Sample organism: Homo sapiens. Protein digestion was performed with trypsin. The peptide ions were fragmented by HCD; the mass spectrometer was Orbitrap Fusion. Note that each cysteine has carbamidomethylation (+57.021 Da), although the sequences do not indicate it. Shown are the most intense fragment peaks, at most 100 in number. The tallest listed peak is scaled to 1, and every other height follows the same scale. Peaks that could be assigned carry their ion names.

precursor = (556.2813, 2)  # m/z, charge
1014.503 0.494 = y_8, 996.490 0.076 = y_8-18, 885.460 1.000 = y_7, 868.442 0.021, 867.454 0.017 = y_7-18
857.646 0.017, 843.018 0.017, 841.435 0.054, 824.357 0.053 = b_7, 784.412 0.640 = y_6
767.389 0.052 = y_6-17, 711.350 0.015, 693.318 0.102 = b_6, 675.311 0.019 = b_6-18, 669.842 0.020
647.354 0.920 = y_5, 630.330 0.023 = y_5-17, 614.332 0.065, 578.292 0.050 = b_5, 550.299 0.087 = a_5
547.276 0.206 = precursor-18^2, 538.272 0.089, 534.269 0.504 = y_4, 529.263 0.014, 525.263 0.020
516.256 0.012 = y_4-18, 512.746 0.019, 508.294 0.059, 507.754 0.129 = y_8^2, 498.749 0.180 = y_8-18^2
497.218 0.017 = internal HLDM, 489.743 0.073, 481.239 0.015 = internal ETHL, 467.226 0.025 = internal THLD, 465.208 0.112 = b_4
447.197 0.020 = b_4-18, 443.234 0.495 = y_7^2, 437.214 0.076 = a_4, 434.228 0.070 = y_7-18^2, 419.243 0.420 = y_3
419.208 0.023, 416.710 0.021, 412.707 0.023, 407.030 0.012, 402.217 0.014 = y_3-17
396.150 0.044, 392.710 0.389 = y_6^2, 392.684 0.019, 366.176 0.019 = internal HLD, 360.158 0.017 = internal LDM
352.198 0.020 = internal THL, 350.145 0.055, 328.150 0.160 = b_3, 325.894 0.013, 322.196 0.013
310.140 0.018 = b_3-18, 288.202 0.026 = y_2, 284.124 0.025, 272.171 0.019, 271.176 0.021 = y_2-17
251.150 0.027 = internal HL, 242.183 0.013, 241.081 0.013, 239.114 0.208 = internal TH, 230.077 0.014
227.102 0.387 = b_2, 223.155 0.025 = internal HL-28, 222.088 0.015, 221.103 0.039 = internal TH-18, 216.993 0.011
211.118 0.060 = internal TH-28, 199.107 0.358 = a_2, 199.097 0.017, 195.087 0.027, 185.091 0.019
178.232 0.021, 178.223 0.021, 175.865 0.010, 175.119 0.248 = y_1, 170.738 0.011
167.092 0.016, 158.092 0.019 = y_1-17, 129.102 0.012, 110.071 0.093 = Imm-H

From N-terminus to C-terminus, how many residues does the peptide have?
The peptide has 9 residues.

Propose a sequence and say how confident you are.
PETHLDMLR - 99%

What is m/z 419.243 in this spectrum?
That peak, m/z 419.243, is y_3: the last 3 residues (MLR), charge 1+.